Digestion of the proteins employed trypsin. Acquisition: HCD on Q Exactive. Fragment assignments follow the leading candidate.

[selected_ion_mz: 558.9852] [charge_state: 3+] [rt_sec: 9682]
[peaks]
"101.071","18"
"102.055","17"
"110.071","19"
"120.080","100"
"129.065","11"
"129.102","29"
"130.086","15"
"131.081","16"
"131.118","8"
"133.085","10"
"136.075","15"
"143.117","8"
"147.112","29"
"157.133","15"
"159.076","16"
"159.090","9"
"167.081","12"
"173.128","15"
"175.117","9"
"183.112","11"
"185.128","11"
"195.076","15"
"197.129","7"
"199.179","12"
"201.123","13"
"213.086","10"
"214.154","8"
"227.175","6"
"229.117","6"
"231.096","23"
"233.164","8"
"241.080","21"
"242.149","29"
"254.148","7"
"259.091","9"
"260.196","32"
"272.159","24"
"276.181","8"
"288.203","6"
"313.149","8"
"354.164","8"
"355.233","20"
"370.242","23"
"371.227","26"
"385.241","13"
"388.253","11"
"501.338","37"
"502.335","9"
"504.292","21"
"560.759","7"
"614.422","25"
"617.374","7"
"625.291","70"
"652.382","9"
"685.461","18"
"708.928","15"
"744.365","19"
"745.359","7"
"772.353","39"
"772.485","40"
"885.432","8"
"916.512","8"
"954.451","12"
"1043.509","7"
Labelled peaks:
* 147.112 = y1+
* 260.196 = y2+
* 388.253 = y3+
* 501.338 = y4+
* 614.422 = y5+
* 685.461 = y6+
* 772.485 = y7+
* 652.382 = y11++
* 708.928 = y12++
* 259.091 = b2+
* 129.102 = y1-H2O+
* 130.086 = y1-NH3+
* 370.242 = y3-H2O+
* 371.227 = y3-NH3+
* 241.080 = b2-H2O+
* 354.164 = b3-H2O+
* 625.291 = b5-H2O+
* 313.149 = b5-H2O++
* 772.353 = b6-H2O+
* 885.432 = b7-H2O+
* 1043.509 = b9-H2O+
* 102.055 = a1+
* 231.096 = a2+
* 131.081 = internal SA-CO
* 157.133 = internal AL-CO
* 159.076 = internal SA
* 173.128 = internal IS-CO
* 183.112 = internal IS-H2O
* 185.128 = internal AL
* 199.179 = internal LI-CO
* 201.123 = internal IS
* 214.154 = internal IQ-CO
* 227.175 = internal LI
* 229.117 = internal LD
* 242.149 = internal IQ
* 254.148 = internal ISA-H2O
* 272.159 = internal ISA
* 355.233 = internal LIQ
* 385.241 = internal ISAL
* 504.292 = internal RFIS
* 101.071 = immonium Q
* 120.080 = immonium F
Proposed sequence: EELDRFISALIQIK (near certain, 99%)
Elemental formula: C76H127N19O23
Theoretical neutral mass: 1673.9352 Da
Share of listed intensity explained: 80%
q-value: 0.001